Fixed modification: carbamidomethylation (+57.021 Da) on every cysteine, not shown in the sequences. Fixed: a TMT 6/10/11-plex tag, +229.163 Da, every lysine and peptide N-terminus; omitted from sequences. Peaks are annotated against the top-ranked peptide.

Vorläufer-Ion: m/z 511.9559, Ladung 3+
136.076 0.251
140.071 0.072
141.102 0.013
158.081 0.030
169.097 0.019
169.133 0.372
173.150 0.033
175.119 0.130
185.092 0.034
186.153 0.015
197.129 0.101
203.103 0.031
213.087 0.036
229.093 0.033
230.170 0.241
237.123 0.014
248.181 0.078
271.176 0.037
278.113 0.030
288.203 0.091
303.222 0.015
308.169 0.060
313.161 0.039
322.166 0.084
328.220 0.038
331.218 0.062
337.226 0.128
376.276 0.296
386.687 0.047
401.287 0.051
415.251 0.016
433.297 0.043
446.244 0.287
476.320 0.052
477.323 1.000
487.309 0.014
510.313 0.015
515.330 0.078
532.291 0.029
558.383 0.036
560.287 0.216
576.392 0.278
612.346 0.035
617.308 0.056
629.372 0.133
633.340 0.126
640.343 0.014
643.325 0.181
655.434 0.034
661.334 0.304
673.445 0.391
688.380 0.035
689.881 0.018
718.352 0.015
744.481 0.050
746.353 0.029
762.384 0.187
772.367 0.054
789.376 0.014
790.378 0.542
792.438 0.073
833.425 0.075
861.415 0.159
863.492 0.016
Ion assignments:
141.102 int(AP-CO)
169.097 int(AP)
169.133 int(PV-CO)
197.129 int(PV)
230.170 whole tag
303.222 a1
328.220 y4-H2O++
331.218 b1
337.226 y4++
376.276 y1
446.244 b2
477.323 y2
532.291 a3
558.383 y3-H2O
560.287 b3
576.392 y3
633.340 a4
643.325 b4-H2O
655.434 y4-H2O
661.334 b4
673.445 y4
744.481 y5
762.384 a5
772.367 b5-H2O
790.378 b5
833.425 a6
861.415 b6
Suggested sequence: TDNTEAPVTK (confidence 0.99)
Mods: only the fixed ones
Chemical formula: C60[13C]8H114N14[15N]2O23
Precursor mass error: +0.4 ppm
Explained intensity: 74%
Cleavages seen: 9 of 9
Taxon: Homo sapiens
Precursor neutral mass: 1532.846 Da
Order not shown by the fragments: none

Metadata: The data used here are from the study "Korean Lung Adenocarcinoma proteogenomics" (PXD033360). Origin (species): Homo sapiens. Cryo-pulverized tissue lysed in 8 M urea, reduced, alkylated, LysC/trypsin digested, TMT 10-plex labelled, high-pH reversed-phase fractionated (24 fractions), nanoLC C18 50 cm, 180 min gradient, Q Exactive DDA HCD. Sample details: material: lung tissue; clinical group: never-smoker lung adenocarcinoma without EGFR or ALK alteration; extract: tryptic peptides, high-pH reversed-phase fraction, global proteome; fraction: 24. Enzymatic digestion was performed using trypsin. Mass spectrometer Q Exactive, fragmentation HCD.